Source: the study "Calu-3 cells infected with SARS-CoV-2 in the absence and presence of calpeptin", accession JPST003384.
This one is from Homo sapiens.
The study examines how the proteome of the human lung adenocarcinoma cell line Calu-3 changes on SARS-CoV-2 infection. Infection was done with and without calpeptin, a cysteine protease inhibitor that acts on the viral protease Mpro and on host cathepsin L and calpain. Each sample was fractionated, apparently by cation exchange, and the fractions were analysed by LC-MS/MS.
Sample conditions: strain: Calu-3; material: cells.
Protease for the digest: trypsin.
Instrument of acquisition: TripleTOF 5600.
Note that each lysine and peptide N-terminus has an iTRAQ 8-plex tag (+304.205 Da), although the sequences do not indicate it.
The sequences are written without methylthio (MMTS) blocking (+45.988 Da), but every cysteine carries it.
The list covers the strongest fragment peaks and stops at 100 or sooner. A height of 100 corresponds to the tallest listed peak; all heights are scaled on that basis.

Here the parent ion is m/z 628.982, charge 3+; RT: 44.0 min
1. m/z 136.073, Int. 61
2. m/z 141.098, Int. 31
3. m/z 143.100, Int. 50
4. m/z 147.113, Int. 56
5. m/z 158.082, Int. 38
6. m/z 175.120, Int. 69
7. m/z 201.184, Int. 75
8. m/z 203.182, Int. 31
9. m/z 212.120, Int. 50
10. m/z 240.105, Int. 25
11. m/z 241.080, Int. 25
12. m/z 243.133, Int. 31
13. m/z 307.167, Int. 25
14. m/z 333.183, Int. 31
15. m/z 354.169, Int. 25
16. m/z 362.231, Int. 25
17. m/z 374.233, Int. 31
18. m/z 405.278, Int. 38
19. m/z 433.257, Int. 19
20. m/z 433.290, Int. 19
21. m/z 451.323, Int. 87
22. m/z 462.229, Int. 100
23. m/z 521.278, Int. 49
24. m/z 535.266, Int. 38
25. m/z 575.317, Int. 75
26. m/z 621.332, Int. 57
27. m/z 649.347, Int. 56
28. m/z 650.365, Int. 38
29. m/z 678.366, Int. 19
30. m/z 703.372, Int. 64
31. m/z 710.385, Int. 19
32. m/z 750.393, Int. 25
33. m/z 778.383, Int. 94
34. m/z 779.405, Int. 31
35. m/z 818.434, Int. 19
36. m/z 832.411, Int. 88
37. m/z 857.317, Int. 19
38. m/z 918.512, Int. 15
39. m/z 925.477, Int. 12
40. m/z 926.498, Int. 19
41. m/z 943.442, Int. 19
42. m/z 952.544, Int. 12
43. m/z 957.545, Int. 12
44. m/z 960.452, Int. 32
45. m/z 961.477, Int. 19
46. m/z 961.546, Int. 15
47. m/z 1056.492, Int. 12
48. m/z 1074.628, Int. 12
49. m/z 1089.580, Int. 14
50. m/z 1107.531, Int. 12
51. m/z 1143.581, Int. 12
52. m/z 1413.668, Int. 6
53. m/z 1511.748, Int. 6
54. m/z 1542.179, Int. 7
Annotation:
- 175.120: y1 +R
- 333.183: y3 +SA
- 462.229: y4 +E
- 575.317: y5 +L
- 703.372: y6 +Q
- 832.411: y7 +E
- 1107.531: y9 +FQ
- 521.278: b2 +SE
- 649.347: b3 +Q
- 778.383: b4 +E
- 943.442: y8-NH3
- 750.393: a4
Likeliest peptide: SEQEFQEQLESAR
Confidence: 99%
PTMs: only the fixed ones
Molecular formula: C72[13C]7H125N22[15N]O30
Theoretical neutral mass: 1883.9168 Da
Intensity explained: 37%
Backbone bonds with an ion: 9 of 12
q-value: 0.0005
From protein: Methylcrotonoyl-CoA carboxylase subunit alpha, mitochondrial (MCCC1, Q96RQ3)
Position in protein: 220-232
Protein's organism: Homo sapiens